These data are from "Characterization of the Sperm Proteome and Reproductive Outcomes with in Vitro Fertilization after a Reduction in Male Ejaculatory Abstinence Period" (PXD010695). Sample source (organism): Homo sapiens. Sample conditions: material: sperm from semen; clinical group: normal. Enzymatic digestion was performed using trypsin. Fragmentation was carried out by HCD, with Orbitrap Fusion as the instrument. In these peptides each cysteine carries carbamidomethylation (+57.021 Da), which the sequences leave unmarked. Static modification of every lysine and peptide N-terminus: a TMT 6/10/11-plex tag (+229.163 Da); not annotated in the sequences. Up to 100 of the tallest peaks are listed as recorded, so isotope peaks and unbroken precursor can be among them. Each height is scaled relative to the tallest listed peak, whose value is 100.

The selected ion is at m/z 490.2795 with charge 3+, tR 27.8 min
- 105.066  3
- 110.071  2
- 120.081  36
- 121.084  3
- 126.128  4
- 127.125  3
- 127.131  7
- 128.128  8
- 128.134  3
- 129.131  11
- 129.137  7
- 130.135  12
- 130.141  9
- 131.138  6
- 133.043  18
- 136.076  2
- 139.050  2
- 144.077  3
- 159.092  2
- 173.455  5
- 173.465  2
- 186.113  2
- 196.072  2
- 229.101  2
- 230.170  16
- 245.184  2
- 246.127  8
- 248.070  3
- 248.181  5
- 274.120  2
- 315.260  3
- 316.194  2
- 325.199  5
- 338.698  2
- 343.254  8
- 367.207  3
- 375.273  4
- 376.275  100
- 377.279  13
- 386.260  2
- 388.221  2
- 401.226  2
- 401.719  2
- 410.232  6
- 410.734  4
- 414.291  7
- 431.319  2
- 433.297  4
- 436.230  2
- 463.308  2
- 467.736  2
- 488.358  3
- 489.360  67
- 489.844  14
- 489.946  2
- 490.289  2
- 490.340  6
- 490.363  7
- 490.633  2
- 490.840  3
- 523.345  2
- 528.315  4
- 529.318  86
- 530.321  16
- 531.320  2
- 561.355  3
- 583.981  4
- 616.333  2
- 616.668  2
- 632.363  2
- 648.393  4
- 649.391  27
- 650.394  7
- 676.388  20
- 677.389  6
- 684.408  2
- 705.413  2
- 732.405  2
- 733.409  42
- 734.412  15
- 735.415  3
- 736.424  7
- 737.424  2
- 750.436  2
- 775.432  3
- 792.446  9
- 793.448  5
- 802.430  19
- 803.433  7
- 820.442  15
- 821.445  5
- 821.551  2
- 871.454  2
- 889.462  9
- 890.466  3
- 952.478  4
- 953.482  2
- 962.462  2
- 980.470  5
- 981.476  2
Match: LADFGSCLK - 99%
Modifications: only the fixed ones
Calculated monoisotopic mass: 1467.8161 Da
Backbone bonds with an ion: 8 of 8
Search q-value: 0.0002
Residues the ladder does not order: none
Ion assignments: 376.275 [y1], 529.318 [b3], 733.409 [b5], 120.081 [imm. F], 649.391 [y3], 676.388 [b4], 802.430 [b6-18], 133.043 [imm. C(cam)], 530.321 [b3 13C], 230.170 [tag ion], 820.442 [b6], 734.412 [b5 13C], 377.279 [y1 13C], 130.135 [tag reporter], 129.131 [tag reporter], 130.141 [tag reporter], 792.446 [a6], 246.127 [internal CL-28], 343.254 [b1], 128.128 [tag reporter], 803.433 [b6-18 13C], 414.291 [b2], 127.131 [tag reporter], 736.424 [y4], 650.394 [y3 13C], 129.137 [tag reporter], 131.138 [tag reporter], 677.389 [b4 13C], 980.470 [b7], 793.448 [a6 13C], 821.445 [b6 13C], 325.199 [y3(2+)], 648.393 [a4], 126.128 [tag reporter], 952.478 [a7], 248.070 [internal SC], 128.134 [tag reporter], 315.260 [a1], 127.125 [tag reporter], 121.084 [imm. F 13C], 775.432 [y5-18], 735.415 [b5 13C2], 962.462 [b7-18], 705.413 [a5], 388.221 [y5-18(2+)], 737.424 [y4 13C], 632.363 [y3-17], 531.320 [b3 13C2], 274.120 [internal CL], 981.476 [b7 13C], 245.184 [y2(2+)], 953.482 [a7 13C]